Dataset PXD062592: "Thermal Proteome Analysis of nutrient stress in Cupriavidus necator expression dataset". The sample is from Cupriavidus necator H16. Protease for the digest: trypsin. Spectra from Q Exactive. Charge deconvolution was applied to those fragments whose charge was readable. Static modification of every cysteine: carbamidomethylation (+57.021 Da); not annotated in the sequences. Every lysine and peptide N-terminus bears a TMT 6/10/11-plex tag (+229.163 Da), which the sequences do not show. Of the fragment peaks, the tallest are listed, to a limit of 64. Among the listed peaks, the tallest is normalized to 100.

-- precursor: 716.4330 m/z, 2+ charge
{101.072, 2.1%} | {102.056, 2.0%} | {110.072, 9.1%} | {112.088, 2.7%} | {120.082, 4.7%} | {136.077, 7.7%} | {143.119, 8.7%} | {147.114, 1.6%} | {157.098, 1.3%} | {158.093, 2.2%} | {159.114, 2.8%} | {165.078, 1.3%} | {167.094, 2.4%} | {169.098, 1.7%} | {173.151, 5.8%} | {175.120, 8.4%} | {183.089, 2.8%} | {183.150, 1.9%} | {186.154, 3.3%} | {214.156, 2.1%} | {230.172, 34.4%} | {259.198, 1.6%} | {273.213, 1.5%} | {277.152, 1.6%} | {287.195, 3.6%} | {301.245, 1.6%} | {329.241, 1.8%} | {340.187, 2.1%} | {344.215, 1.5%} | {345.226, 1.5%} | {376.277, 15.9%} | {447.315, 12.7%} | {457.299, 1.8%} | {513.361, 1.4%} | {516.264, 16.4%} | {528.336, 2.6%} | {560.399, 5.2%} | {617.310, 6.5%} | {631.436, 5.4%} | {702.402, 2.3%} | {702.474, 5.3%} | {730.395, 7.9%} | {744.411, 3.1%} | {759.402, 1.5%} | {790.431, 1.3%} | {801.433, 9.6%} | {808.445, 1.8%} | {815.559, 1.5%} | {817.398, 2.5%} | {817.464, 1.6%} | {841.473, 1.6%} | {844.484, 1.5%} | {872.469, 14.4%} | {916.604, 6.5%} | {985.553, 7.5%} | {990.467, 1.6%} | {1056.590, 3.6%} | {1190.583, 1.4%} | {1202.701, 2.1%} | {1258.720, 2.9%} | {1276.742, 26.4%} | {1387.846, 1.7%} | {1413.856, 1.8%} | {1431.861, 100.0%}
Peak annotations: precursor (1431.861) | tag ion (230.172) | b4 (516.264) | y1 (376.277) | b8 (872.469) | y2 (447.315) | b7 (801.433) | b6 (730.395) | b9 (985.553) | y7 (916.604) | b5 (617.310) | y4 (631.436) | y5 (702.474) | y3 (560.399) | b10 (1056.590) | b1 (287.195) | a6 (702.402) | a1 (259.198) | b2 (344.215) | y6 (815.559)
Ranking:
  GGGDTLAAIAK [very strong, 99%]
Intensity explained: 65%
Cleavages seen: 9 of 10
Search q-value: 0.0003
Neutral mass: 1430.851 Da
Peptide ends: one end was not made by the enzyme